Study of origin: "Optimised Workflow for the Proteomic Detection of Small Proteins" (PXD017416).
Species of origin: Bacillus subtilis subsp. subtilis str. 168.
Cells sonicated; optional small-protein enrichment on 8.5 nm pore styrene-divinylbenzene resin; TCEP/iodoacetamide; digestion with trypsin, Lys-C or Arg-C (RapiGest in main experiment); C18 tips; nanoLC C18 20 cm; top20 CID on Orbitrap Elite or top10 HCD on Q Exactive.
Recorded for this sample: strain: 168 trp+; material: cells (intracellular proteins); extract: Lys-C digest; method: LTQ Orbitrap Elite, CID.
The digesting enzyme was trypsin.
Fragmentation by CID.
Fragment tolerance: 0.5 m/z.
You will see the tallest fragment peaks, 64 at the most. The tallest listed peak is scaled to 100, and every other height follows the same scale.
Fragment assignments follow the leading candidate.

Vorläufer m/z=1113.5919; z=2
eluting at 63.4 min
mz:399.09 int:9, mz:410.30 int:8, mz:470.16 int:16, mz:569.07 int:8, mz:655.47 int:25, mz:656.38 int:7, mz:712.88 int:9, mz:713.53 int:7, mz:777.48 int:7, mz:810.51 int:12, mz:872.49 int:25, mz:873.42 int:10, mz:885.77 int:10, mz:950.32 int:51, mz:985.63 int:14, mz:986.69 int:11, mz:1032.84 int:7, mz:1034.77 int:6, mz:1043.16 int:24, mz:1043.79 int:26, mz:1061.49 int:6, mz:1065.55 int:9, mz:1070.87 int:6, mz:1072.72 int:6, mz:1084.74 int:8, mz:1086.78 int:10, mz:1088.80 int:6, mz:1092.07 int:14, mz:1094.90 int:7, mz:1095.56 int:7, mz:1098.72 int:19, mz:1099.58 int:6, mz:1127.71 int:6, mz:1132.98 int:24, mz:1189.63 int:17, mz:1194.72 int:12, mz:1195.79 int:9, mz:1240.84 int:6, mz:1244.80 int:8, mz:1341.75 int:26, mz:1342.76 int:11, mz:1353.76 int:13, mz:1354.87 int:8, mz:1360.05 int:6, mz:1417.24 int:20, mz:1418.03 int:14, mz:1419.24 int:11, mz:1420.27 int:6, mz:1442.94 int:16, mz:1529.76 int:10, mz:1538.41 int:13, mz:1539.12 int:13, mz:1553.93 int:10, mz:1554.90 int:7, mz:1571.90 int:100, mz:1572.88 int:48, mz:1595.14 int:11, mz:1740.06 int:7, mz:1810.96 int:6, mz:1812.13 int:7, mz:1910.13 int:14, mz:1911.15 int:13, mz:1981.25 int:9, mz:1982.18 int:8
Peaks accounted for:
- 655.47: y7
- 885.77: y9
- 1032.84: y10
- 950.32: y18++
- 1043.16: y20++
- 470.16: b5
- 810.51: b8
- 1065.55: b10
- 1194.72: b11
- 1341.75: b12
- 1442.94: b13
- 1571.90: b14
- 1810.96: b17
- 1910.13: b18
- 1553.93: b14-H2O
- 656.38: y7 isotope
- 1195.79: b11 isotope
- 1342.76: b12 isotope
- 1572.88: b14 isotope
- 1812.13: b17 isotope
- 1911.15: b18 isotope
Putative IDs:
#1 [+26.0157]-DADAAVQIVREFTEPAAVAVK (prob. 90%)
Mods: an acetaldehyde adduct on the N-terminus; Precursor error: +0.0 ppm; Matched intensity: 49%; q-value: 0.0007; Order not fixed by the main ion series: A2-D3, V6-I8, V9-R10, P15-A17, A19-K21